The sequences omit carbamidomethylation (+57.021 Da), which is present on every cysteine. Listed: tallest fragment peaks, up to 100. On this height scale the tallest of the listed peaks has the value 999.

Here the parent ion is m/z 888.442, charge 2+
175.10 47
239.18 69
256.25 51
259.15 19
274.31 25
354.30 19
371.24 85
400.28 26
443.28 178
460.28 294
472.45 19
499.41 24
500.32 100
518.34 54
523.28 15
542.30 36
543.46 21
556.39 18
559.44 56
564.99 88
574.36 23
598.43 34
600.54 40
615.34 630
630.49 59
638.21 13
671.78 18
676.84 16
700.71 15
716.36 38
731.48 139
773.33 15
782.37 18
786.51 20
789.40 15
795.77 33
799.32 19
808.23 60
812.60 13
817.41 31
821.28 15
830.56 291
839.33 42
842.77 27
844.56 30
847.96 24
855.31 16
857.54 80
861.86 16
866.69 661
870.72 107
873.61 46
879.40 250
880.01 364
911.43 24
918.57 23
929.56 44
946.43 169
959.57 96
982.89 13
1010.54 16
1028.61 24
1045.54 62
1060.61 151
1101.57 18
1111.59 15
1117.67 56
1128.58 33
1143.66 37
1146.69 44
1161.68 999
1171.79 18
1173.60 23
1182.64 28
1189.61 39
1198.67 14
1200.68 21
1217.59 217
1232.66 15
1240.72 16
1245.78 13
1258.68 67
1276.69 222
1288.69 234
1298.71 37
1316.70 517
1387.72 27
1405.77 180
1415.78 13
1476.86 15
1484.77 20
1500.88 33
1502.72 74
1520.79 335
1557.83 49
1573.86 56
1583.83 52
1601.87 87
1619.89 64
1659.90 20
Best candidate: VRDEDTTEVTAVPSTR
Estimated probability: 0.99
PTMs: none | Bonds covered: 13 of 15 | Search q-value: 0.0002 | Neutral mass: 1774.869 Da | Stretches of unproven order: V1-R2, P13-S14
Fragment ions:
175.10 y(1)
239.18 b(2)-17
256.25 b(2)
371.24 b(3)
443.28 y(4)-17
460.28 y(4)
500.32 b(4)
542.30 y(5)-17
559.44 y(5)
564.99 b(10)-18(2+)
598.43 b(5)-17
615.34 b(5)
630.49 y(6)
716.36 b(6)
731.48 y(7)
817.41 b(7)
830.56 y(8)
879.40 p-18(2+)
918.57 a(8)
929.56 b(8)-17
946.43 b(8)
959.57 y(9)
1028.61 b(9)-17
1045.54 b(9)
1060.61 y(10)
1128.58 b(10)-18
1143.66 y(11)-18
1146.69 b(10)
1161.68 y(11)
1189.61 a(11)
1200.68 b(11)-17
1217.59 b(11)
1258.68 y(12)-18
1276.69 y(12)
1288.69 a(12)
1298.71 b(12)-18
1316.70 b(12)
1387.72 y(13)-18
1405.77 y(13)
1500.88 b(14)
1502.72 y(14)-18
1520.79 y(14)
1573.86 a(15)
1583.83 b(15)-18
1601.87 b(15)

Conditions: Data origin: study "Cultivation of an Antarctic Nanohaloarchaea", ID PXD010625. Digestion was done with trypsin. Spectra were acquired on Orbitrap Fusion Lumos. Low-resolution MS/MS; allow 0.5 m/z on fragment masses.